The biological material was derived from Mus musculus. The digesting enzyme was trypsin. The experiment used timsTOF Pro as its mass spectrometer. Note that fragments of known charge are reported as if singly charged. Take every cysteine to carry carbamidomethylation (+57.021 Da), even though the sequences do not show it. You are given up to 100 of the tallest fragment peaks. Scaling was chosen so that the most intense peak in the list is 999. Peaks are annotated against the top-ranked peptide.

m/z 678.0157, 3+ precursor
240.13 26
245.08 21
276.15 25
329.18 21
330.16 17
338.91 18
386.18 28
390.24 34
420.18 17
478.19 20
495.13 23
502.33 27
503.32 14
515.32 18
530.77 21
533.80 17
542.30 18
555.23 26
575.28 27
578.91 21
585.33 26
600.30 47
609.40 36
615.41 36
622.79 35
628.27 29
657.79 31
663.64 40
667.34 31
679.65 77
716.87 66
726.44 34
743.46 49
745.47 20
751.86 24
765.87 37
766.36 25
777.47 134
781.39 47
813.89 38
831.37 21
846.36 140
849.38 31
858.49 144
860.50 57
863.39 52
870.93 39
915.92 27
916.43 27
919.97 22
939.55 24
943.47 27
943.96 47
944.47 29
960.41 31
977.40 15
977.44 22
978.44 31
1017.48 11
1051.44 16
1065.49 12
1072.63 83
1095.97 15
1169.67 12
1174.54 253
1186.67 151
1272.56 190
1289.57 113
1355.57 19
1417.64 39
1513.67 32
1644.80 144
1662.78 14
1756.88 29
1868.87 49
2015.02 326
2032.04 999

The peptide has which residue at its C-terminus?
Lysine (K)

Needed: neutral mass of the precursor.
2031.025 Da; that is (m/z − 1.00728) times 3.

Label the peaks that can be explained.
276.15 (y2) | 502.33 (y4) | 585.33 (y9-NH3^2+) | 600.30 (b5) | 615.41 (y5) | 716.87 (y11^2+) | 726.44 (y6-NH3) | 743.46 (y6) | 765.87 (b12^2+) | 781.39 (y12^2+) | 813.89 (b13-NH3^2+) | 846.36 (b7) | 858.49 (y7) | 943.47 (b15^2+) | 943.96 (y15-NH3^2+) | 960.41 (b8) | 1072.63 (y8) | 1174.54 (b9) | 1186.67 (y9) | 1272.56 (b10-NH3) | 1289.57 (b10) | 1417.64 (b11) | 1513.67 (b12-NH3) | 1756.88 (b14) | 1868.87 (b15-NH3)

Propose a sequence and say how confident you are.
KVENEDMNK[hydroxyisobutyryl]DQILLEK
Estimated probability: 90%

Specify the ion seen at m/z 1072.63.
The ion observed at m/z 1072.63 is y8. It represents the last 8 residues (KDQILLEK), charge 1+.

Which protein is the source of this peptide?
Septin-2 (Septin2, P42208), residues 310 to 325.

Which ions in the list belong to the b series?
b5, b7, b8, b9, b10, b11, b12, b14 and b15.